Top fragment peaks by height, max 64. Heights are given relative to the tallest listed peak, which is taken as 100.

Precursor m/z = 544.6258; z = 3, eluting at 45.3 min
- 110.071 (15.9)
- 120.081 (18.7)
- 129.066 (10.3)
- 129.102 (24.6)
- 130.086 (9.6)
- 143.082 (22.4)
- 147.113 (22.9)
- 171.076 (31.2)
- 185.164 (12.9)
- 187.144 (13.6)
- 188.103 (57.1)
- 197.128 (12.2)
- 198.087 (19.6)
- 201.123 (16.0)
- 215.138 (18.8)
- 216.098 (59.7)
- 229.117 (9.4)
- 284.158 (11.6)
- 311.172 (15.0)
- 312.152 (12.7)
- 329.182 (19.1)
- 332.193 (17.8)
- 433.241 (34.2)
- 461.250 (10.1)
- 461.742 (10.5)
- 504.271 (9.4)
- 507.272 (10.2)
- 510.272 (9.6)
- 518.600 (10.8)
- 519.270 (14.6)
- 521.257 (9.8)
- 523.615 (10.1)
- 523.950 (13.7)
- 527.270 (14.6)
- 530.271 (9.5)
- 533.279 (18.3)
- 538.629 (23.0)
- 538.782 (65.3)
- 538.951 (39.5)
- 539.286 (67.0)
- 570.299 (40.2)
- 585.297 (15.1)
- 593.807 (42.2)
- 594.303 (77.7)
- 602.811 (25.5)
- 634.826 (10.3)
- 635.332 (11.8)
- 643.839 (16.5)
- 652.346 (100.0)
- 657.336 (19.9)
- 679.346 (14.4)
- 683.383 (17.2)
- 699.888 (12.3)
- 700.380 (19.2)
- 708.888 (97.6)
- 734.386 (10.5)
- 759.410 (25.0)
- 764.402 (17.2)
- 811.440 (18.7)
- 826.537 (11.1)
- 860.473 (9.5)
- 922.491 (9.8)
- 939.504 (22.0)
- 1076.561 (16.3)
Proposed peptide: NTLVQHQQIHTGQK
ID confidence: 0.99
Calculated monoisotopic mass: 1630.8540 Da; Bond coverage: 13 of 13; Stretches of unproven order: none
Fragment ions: y1 (147.113), y3 (332.193), y4 (433.241), y5 (570.299), y6 (683.383), y7 (811.440), y8 (939.504), y9 (1076.561), y9++ (538.782), y10++ (602.811), y11++ (652.346), y12++ (708.888), y13++ (759.410), b2 (216.098), b3 (329.182), b12++ (679.346), y1-H2O (129.102), y1-NH3 (130.086), y8-H2O++ (461.250), y8-NH3++ (461.742), y9-NH3++ (530.271), y10-H2O++ (593.807), y10-NH3++ (594.303), y11-NH3++ (643.839), y12-H2O++ (699.888), y12-NH3++ (700.380), b2-H2O (198.087), b3-H2O (311.172), b3-NH3 (312.152), b5-NH3 (539.286), a2 (188.103), parent-NH3+++ (538.951), TL-CO internal (187.144), TL-H2O internal (197.128), TL internal (215.138), H immonium (110.071)

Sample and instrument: Experimental condition: run type: standard. Precursors were fragmented using HCD. The peptides are synthetic standards.